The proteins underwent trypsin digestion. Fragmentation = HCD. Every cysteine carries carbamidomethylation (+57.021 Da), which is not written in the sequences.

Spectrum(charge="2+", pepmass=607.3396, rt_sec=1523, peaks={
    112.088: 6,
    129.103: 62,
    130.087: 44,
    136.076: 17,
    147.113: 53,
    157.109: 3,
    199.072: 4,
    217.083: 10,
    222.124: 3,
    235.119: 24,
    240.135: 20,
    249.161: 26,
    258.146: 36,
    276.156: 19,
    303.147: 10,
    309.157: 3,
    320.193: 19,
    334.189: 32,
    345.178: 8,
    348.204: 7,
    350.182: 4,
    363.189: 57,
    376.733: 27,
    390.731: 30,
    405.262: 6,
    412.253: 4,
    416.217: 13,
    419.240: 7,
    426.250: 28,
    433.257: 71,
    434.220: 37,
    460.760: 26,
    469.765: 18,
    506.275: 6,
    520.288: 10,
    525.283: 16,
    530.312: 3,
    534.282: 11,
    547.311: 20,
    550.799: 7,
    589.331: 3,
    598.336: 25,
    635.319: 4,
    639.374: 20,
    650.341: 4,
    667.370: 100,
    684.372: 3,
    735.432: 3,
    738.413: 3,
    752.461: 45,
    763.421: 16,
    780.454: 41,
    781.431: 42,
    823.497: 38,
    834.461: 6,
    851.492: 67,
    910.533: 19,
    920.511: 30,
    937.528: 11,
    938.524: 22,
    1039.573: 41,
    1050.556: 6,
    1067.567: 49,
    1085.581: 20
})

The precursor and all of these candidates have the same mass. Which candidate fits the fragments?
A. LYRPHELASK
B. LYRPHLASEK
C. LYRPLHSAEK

B, that is, LYRPHLASEK.

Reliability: 0.99
Fragment ions: 112.088 [immonium R-17] | 129.103 [y1-18] | 130.087 [y1-17] | 136.076 [immonium Y] | 147.113 [y1] | 199.072 [int. SE-18] | 217.083 [int. SE] | 235.119 [int. PH] | 249.161 [a2] | 258.146 [y2-18] | 276.156 [y2] | 334.189 [b5^2] | 345.178 [y3-18] | 348.204 [int. PHL] | 363.189 [y3] | 390.731 [b6^2] | 405.262 [a3] | 416.217 [y4-18] | 419.240 [int. PHLA] | 426.250 [b7^2] | 433.257 [b3] | 460.760 [b8-18^2] | 469.765 [b8^2] | 506.275 [int. PHLAS] | 525.283 [b9-18^2] | 530.312 [b4] | 534.282 [b9^2] | 547.311 [y5] | 550.799 [y9^2] | 598.336 [prec-18^2] | 635.319 [int. PHLASE] | 639.374 [a5] | 650.341 [b5-17] | 667.370 [b5] | 684.372 [y6] | 752.461 [a6] | 763.421 [b6-17] | 780.454 [b6] | 781.431 [y7] | 823.497 [a7] | 834.461 [b7-17] | 851.492 [b7] | 910.533 [a8] | 920.511 [b8-18] | 937.528 [y8] | 938.524 [b8] | 1039.573 [a9] | 1067.567 [b9]